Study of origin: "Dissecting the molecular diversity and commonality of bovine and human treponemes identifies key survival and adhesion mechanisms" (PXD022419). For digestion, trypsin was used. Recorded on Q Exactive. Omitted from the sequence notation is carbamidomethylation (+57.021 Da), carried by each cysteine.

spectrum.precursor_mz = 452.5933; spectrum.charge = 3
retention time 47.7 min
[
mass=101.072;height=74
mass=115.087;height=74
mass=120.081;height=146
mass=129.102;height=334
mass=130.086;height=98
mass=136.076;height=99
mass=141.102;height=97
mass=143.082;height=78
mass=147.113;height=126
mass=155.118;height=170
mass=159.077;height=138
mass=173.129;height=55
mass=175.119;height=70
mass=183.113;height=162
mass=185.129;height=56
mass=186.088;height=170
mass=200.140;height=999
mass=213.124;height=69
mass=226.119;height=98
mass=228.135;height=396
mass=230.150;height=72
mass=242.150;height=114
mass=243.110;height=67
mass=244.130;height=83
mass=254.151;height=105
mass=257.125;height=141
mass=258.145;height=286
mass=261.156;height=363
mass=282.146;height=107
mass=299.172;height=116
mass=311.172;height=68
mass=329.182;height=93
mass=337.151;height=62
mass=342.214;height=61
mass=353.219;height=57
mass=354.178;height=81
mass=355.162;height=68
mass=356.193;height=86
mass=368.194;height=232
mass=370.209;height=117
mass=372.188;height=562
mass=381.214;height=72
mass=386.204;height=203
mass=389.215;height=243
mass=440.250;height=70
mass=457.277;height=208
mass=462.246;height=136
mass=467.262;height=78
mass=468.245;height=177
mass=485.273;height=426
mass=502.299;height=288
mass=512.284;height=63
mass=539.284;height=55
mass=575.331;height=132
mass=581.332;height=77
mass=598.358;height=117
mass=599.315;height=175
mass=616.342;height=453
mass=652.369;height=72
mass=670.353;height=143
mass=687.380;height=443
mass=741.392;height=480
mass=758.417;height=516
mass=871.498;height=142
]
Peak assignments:
  147.113 y1 +K
  261.156 y2 +N
  389.215 y3 +Q
  502.299 y4 +I
  616.342 y5 +N
  687.380 y6 +A
  758.417 y7 +A
  871.498 y8 +I
  228.135 b2 +NI
  329.182 b3 +T
  386.204 b4 +G
  485.273 b5 +V
  598.358 b6 +I
  129.102 y1-H2O
  130.086 y1-NH3
  244.130 y2-NH3
  372.188 y3-NH3
  599.315 y5-NH3
  670.353 y6-NH3
  741.392 y7-NH3
  311.172 b3-H2O
  368.194 b4-H2O
  467.262 b5-H2O
  468.245 b5-NH3
  581.332 b6-NH3
  652.369 b7-NH3
  200.140 a2
  457.277 a5
  115.087 AA-CO internal
  143.082 AA internal
  159.077 TG internal
  185.129 IA internal
  186.088 AN internal
  242.150 IQ internal
  243.110 QN internal
  257.125 AAN internal
  258.145 TGV internal
  299.172 ANI internal
  356.193 NIQ internal
  370.209 IAAN internal
  101.072 immonium Q
ID: NITGVIAANIQNK
Match confidence: 99%
Other candidates: none
PTMs: none | Molecular formula: C58H102N18O19 | Calculated monoisotopic mass: 1354.7569 Da | Bond coverage: 11 of 12 | Protein: Do family serine endopeptidase (FUT82_02860, A0A0B7GXS8) | Location: 430-442 | Precursor neutral mass: 1354.758 Da | Residues whose order the peaks leave open: N1-I2